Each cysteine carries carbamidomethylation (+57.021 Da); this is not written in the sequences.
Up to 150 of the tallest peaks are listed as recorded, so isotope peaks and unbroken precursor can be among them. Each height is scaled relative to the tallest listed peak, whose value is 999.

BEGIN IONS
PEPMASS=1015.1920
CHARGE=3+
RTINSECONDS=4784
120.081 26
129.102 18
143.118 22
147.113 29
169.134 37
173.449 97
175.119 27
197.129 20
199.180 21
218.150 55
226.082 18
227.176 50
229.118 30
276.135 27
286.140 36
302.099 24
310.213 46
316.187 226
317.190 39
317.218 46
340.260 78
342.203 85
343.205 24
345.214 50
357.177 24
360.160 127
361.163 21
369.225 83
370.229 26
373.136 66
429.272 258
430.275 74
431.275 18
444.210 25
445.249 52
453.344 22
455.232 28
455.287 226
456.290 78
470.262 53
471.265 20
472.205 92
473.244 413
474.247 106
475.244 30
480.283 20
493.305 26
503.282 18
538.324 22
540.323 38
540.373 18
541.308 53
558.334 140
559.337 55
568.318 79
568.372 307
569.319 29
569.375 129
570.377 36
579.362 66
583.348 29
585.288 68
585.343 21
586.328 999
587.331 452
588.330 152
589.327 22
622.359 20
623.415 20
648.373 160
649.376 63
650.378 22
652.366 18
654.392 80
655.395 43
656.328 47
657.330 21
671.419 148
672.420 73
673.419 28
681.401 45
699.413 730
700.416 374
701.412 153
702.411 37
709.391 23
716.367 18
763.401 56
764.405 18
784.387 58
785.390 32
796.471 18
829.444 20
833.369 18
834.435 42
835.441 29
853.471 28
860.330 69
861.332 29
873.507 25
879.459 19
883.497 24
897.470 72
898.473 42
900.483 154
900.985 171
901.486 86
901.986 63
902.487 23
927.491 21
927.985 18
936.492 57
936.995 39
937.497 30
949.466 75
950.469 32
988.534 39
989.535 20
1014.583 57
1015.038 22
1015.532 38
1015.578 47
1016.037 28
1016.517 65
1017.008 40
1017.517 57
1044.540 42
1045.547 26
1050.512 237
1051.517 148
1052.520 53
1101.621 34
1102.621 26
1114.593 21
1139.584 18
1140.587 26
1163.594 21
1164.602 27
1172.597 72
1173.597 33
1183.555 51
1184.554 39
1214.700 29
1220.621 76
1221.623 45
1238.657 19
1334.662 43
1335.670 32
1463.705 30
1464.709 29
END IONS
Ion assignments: y(1) (147.11); y(2) (218.15); y(3) (317.22); y(4) (480.28); y(6) (648.37); y(7) (763.40); y(8) (834.44); y(9) (949.47); y(10) (1050.51); y(11) (1163.59); y(12) (1220.62); y(13) (1334.66); y(14) (1463.71); y(18)++ (936.49); b(3) (302.10); b(4) (373.14); b(5) (472.21); b(6) (585.29); b(7) (656.33); b(8) (784.39); b(9) (897.47); b(10) (1044.54); b(11) (1172.60); y(1)-H2O (129.10); y(18)-H2O++ (927.49); b(9)-H2O (879.46); a(5) (444.21); int DAV (286.14); int PVL (310.21); int LVE (342.20); int PVLVE (538.32); int PVLVEN (652.37); F immonium (120.08); int LVE M+1 (343.21); y(6) M+1 (649.38); y(6) M+2 (650.38); b(7) M+1 (657.33); y(7) M+1 (764.41); b(8) M+1 (785.39); y(8) M+1 (835.44); b(9) M+1 (898.47); y(18)-H2O++ M+1 (927.99); y(18)++ M+1 (937.00); y(18)++ M+2 (937.50); y(9) M+1 (950.47); b(10) M+1 (1045.55); y(10) M+1 (1051.52); y(10) M+2 (1052.52); y(11) M+1 (1164.60); b(11) M+1 (1173.60); y(12) M+1 (1221.62); y(13) M+1 (1335.67); y(14) M+1 (1464.71)
Proposed peptide: ADDAVLAQLFQPVLVENGITDADPAYVAK (0.99)
Modifications: none
Mass error: -0.3 ppm
Share of listed intensity explained: 24%
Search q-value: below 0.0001
Precursor neutral mass: 3042.554 Da

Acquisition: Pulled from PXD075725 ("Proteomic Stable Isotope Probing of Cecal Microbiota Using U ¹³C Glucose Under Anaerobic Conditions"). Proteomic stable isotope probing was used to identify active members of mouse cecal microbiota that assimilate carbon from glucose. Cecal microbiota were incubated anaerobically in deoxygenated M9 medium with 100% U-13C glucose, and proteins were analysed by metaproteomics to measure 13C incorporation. The sample: organism: mouse cecal microbiota; treatment: 100% U-13C glucose labelling; medium: deoxygenated M9 medium with 0.3 g/L sodium thioglycolate; setting: anaerobic incubation. Digestion was done with trypsin. Spectra were recorded on Orbitrap Fusion Lumos using HCD fragmentation.